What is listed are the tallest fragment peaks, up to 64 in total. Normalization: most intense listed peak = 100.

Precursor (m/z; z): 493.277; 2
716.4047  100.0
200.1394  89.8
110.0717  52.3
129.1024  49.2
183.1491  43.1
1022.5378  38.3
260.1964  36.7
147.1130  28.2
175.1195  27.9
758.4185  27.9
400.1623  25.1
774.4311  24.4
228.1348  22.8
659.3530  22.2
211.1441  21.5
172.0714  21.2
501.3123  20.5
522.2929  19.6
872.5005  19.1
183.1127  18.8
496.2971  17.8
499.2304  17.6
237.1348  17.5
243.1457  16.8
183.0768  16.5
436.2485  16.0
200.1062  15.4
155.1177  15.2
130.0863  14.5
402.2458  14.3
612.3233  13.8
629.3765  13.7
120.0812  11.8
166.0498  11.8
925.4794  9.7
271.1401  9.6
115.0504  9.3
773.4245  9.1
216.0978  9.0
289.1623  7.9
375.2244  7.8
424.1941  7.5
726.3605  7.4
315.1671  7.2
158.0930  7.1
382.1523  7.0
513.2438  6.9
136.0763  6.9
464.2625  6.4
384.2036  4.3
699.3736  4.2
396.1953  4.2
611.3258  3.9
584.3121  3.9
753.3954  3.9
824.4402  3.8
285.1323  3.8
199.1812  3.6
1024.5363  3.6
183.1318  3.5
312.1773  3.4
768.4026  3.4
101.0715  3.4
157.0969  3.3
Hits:
  NIVHFDLK: 99%
PTMs: none; Formula: C46H72N12O12; Monoisotopic mass: 984.5393 Da; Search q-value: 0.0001; Precursor neutral mass: 984.539 Da; Order not fixed by the main ion series: N1-I2
Labelled peaks: 200.1394 is a2, 110.0717 is immonium H, 129.1024 is y1-H2O, 260.1964 is y2, 147.1130 is y1, 758.4185 is y6, 400.1623 is int HFD, 228.1348 is b2, 659.3530 is y5, 522.2929 is y4, 499.2304 is int VHFD, 130.0863 is y1-NH3, 120.0812 is immonium F, 375.2244 is y3, 726.3605 is b6, 513.2438 is int HFDL, 464.2625 is b4, 384.2036 is int VHF, 611.3258 is b5

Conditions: Proteolysis was carried out with trypsin. Run on Q Exactive.